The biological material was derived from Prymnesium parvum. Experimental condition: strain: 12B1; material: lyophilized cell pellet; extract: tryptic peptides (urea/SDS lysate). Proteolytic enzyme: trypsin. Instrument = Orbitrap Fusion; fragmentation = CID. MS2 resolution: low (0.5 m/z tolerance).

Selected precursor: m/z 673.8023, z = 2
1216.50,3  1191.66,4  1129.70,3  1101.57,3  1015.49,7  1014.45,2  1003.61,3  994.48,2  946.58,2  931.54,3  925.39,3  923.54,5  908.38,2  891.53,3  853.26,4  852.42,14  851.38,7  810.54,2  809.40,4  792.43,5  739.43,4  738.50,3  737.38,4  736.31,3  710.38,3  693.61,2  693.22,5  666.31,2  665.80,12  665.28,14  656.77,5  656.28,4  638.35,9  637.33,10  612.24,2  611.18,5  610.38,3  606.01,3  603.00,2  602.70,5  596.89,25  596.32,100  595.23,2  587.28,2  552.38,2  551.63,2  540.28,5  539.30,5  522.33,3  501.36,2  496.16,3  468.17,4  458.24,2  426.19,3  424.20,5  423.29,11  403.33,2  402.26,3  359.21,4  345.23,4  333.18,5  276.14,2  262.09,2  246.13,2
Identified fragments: 423.29 is y3; 637.33 is y5; 851.38 is y7; 611.18 is b5; 693.22 is b6-NH3; 333.18 is b3; 468.17 is a4; 496.16 is b4; 710.38 is b6; 426.19 is y7++; 522.33 is y4; 736.31 is y6; 1014.45 is y8; 276.14 is y2; 612.24 is b5 iso1
Leading candidate: MSNYDVDVFTR (confidence 0.98)
Modifications: none | Molecular formula: C58H87N15O20S | Calculated monoisotopic mass: 1345.5973 Da | Bonds covered: 7 of 10 | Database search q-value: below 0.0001 | Source protein: Alanine--tRNA ligase (AB1Y20_018732, A0AB34JSZ8) | Position in protein: 368-378 | Taxon: Prymnesium parvum | Observed mass: 1345.590 Da